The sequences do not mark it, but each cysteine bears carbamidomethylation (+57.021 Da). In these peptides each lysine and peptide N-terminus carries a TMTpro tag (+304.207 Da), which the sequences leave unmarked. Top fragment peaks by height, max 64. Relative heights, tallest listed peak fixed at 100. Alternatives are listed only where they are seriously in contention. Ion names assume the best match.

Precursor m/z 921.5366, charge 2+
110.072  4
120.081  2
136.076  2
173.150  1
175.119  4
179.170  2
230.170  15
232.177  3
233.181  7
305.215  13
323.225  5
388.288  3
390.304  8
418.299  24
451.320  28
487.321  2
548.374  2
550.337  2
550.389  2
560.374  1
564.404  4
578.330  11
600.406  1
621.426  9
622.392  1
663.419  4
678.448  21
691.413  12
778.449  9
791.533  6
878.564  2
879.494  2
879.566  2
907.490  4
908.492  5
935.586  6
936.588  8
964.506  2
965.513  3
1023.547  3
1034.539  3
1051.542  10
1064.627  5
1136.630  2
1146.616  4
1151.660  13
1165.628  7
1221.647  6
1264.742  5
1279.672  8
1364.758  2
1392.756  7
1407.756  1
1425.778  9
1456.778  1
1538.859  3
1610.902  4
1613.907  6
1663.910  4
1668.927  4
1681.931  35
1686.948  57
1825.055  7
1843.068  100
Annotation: intact tag 305.215; a(1) 390.304; b(1) 418.299; y(1) 451.320; a(2) 550.337; y(2) 564.404; b(2) 578.330; y(3) 621.426; a(3) 663.419; y(4) 678.448; b(3) 691.413; b(4) 778.449; y(5) 791.533; y(6) 878.564; a(5) 879.494; y(6) isotope 879.566; b(5) 907.490; y(7) 935.586; b(6) 964.506; a(7) 1023.547; b(7) 1051.542; y(8) 1064.627; b(8)-H2O 1146.616; y(9) 1151.660; b(9) 1221.647; y(10) 1264.742; y(11)-NH3 1407.756
Possible identities:
#1 LCLSEGSLGGLK [near certain, 99%]
Intensity explained: 40%
Backbone bonds with an ion: 11 of 11
From protein: Methionine--tRNA ligase, cytoplasmic (MARS, A0A9F2PLK3)
Measured neutral mass: 1841.059 Da
Order taken from the database: none

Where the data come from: Species of origin: Python bivittatus. The sample: material: heart ventricle tissue; mixed: pooled feeding timepoints (TMT multiplex). Enzyme used for proteolysis: trypsin. What were the spectra measured on? Q Exactive HF-X. The peak lists were processed by MaxQuant, which moves fragments of known charge to their 1+ m/z.